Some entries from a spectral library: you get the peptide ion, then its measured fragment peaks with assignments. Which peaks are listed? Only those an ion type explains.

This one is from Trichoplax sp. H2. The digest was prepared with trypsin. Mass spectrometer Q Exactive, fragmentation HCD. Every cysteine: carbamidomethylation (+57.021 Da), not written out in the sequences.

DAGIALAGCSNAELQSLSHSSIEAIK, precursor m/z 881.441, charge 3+
(185.1284 19%) [internal IA]
(187.0713 27%) [b2]
(214.1545 7%) [internal LQ-28]
(242.1495 25%) [internal LQ]
(244.0925 100%) [b3]
(313.1873 19%) [internal AGIA]
(315.1296 16%) [internal NAE]
(329.1810 45%) [a4]
(331.2325 20%) [y3]
(357.1768 35%) [b4]
(400.2214 14%) [a5]
(410.2018 9%) [b5-18]
(428.2130 56%) [b5]
(460.2750 14%) [y4]
(513.3005 5%) [a6]
(523.2866 5%) [b6-18]
(541.2969 7%) [b6]
(747.4215 5%) [y7]
(907.4691 7%) [y17^2]
(971.5150 25%) [y9]
(987.4772 9%) [y18^2]
(1007.4957 7%) [y19-17^2]
(1015.9955 53%) [y19^2]
(1042.5079 5%) [y20-18^2]
(1051.5227 46%) [y20^2]
(1108.0588 25%) [y21^2]
(1143.5695 23%) [y22^2]
(1171.6331 23%) [y11]
(1299.6830 8%) [y12]
(1412.7783 13%) [y13]
(1541.8048 9%) [y14]
Estimated probability: 0.99

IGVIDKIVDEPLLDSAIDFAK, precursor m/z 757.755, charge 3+
(120.0804 71%) [immonium F]
(129.1021 73%) [y1-18]
(143.1176 19%) [a2]
(147.1118 35%) [y1]
(171.1121 49%) [b2]
(183.1483 74%) [internal PL-28]
(201.1220 19%) [y2-17]
(211.1429 60%) [internal PL]
(215.1016 13%) [internal VD]
(218.1490 17%) [y2]
(227.1029 65%) [internal EP]
(270.1808 61%) [b3]
(340.1854 16%) [internal EPL]
(365.2173 43%) [y3]
(439.2537 19%) [internal PLLD]
(480.2419 44%) [y4]
(590.3310 18%) [b11^2]
(593.3231 14%) [y5]
(595.3276 14%) [y11^2]
(626.3844 19%) [b6]
(664.3636 17%) [y6]
(751.4016 65%) [y7]
(838.5366 15%) [b8]
(866.4214 100%) [y8]
(979.4985 82%) [y9]
(1082.5912 36%) [b10]
Estimated probability: 0.99